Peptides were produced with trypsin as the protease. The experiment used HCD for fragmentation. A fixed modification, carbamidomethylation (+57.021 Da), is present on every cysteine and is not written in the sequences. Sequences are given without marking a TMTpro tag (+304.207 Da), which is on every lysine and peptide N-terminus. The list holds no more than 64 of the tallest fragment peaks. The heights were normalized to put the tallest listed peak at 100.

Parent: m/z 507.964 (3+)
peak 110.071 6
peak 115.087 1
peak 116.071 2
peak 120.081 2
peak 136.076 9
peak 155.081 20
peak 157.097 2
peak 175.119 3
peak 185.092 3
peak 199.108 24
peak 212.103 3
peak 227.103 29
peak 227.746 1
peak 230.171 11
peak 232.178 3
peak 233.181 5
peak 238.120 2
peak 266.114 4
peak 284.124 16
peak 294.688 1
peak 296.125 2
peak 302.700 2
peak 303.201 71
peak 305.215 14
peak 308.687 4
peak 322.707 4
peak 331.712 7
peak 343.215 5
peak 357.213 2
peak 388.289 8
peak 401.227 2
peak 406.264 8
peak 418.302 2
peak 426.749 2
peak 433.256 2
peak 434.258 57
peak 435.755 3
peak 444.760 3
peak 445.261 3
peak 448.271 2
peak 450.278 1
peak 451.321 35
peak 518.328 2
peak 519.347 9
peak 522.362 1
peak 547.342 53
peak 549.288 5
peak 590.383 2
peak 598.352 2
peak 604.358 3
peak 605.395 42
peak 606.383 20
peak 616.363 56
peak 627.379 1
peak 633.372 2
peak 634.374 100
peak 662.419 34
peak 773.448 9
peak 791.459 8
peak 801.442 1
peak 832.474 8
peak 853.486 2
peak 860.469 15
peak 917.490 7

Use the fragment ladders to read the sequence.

The precursor sits at m/z 507.964 with charge 3+, so the neutral mass is 1520.870 Da.

y ladder, read from the C-terminal end, beginning with water plus a proton (19.018):
y1 451.321: +432.303 = K(+304.21)
y3 605.395: +154.074 = a mass that would fit G + P
y4 662.419: +57.024 = G
y5 791.459: +129.040 = E
Last y -> MH+ (whole peptide): 730.42 = residues not identified by this step

b ladder, starting at 1.007 for a proton, read from the N-terminus:
b1 434.258: +433.251 = E with the terminal +304.21
b2 547.342: +113.084 = L/I
b3 634.374: +87.032 = S
b5 860.469: +226.095 = a mass that would fit E + P
b6 917.490: +57.021 = G
Last b -> MH+ - H2O (whole peptide): 586.38 = residues not identified by this step

The complement of y 791.459 lies 97.05 from b 634.374: P

So far the sequence reads ELSPEG<154.074>K, with masses in place of the unread parts. Leu and Ile weigh the same, so both are written L.

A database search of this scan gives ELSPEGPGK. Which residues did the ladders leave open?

PG accounts for the 154.074 gap (calc. 154.074).
Total: 1520.870 Da calculated, 1520.870 Da from the precursor.

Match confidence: almost certain
Ions assigned: internal-GP = 155.08 | internal-SP-CO = 157.10 | internal-SP = 185.09 | internal-PE-CO = 199.11 | internal-GPG = 212.10 | internal-PE = 227.10 | internal-PEG-H2O = 266.11 | internal-PEG = 284.12 | y3-NH3++ = 294.69 | y3++ = 303.20 | whole tag = 305.22 | y4++ = 331.71 | a1 = 406.26 | b1 = 434.26 | y6-H2O++ = 435.76 | y6++ = 444.76 | y1 = 451.32 | a2 = 519.35 | b2 = 547.34 | y3 = 605.40 | a3 = 606.38 | b3-H2O = 616.36 | b3 = 634.37 | y4 = 662.42 | y5-H2O = 773.45 | y5 = 791.46 | a5 = 832.47 | b5 = 860.47 | b6 = 917.49